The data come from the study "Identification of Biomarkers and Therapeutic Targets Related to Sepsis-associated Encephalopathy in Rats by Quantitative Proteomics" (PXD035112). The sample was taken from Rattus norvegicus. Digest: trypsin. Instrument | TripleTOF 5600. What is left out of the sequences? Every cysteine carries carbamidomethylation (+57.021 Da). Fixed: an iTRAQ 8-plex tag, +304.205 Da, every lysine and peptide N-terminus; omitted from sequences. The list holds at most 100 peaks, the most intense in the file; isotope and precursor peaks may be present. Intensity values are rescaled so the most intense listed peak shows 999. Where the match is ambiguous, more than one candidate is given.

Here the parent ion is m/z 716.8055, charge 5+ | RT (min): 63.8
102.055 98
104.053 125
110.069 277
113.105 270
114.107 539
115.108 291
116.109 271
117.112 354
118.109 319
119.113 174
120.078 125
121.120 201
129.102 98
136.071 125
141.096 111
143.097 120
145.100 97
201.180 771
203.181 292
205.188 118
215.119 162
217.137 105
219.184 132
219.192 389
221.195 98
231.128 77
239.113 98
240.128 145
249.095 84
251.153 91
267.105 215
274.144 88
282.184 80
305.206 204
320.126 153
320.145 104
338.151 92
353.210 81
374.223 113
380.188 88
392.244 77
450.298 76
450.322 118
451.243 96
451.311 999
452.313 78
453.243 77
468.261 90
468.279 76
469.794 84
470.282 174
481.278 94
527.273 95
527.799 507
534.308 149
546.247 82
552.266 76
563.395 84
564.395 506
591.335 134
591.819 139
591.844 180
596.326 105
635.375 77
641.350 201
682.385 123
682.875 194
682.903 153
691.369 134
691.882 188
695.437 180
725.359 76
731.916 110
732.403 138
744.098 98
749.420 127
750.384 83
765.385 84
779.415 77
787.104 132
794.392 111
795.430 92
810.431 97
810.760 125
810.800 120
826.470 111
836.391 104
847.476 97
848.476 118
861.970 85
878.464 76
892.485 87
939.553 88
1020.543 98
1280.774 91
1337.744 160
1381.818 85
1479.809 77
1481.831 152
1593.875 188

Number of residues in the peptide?
The peptide has 26 residues.

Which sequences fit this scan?
SKDDQVTVIGAGVTLHEALAAAEMLK [99%]

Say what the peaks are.
y1 451.311, y2 564.395, y3 695.437, y12(3+) 534.308, b1 392.244, b3 939.553, b3(2+) 470.282, b4(2+) 527.799, b5(2+) 591.844, b6(2+) 641.350, b7(2+) 691.882, b8 1481.831, b10(2+) 826.470, b16(3+) 744.098, b17(3+) 787.104, b18(3+) 810.800, b19(3+) 848.476, y7-17 1020.543, y14-17(2+) 892.485, b7-18(2+) 682.875, b8-18(2+) 732.403, int LHE 380.188, Imm-E 102.055, Imm-M 104.053, Imm-H 110.069, tag reporter 113.105, tag reporter 114.107, tag reporter 115.108, tag reporter 116.109, tag reporter 117.112, tag reporter 118.109, tag reporter 119.113, tag reporter 121.120, y1 iso1 452.313

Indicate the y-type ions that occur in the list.
y1, y2, y3 and y12.

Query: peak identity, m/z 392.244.
m/z 392.244: b1, the first residue (S), charge 1+.

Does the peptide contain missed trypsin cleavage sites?
1, located after K2.

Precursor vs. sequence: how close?
The expected m/z is 716.8095, making the error -5.5 ppm.